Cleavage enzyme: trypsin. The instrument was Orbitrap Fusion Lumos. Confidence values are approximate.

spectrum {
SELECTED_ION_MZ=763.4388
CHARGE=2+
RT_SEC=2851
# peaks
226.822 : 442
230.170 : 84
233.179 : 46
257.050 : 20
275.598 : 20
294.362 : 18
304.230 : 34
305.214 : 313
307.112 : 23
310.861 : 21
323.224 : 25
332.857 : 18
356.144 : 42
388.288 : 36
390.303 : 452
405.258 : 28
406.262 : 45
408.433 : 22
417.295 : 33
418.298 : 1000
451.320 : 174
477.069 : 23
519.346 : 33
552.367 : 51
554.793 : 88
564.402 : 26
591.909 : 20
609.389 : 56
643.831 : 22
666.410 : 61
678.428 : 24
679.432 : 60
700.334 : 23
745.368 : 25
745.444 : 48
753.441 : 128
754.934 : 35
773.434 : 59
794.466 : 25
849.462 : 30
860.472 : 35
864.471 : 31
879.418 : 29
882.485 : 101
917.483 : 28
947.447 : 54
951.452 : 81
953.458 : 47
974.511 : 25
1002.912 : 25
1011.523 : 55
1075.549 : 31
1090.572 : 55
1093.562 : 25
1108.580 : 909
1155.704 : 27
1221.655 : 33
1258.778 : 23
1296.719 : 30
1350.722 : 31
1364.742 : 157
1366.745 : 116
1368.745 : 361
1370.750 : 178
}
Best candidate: [+304.2071]-IPQ[+0.9840]ESGGTK[+304.2071]
ID confidence: very strong
Other candidates: none
Modifications: a TMTpro tag on the N-terminus, deamidation on Q3 and a TMTpro tag on K9 | Molecular formula: C54[13C]14H114N12[15N]4O22 | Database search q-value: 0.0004 | Observed mass: 1524.863 Da | Residues whose order the peaks leave open: none
Peak annotations: 305.214 is intact tag, 356.144 is internal PQ[+0.9840]E, 390.303 is a1, 418.298 is b1, 451.320 is y1, 552.367 is y2, 554.793 is y8 2+, 609.389 is y3, 666.410 is y4, 745.444 is a4, 753.441 is y5, 773.434 is b4, 860.472 is b5, 864.471 is y6-H2O, 882.485 is y6, 917.483 is b6, 974.511 is b7, 1011.523 is y7, 1075.549 is b8, 1090.572 is y8-H2O, 1108.580 is y8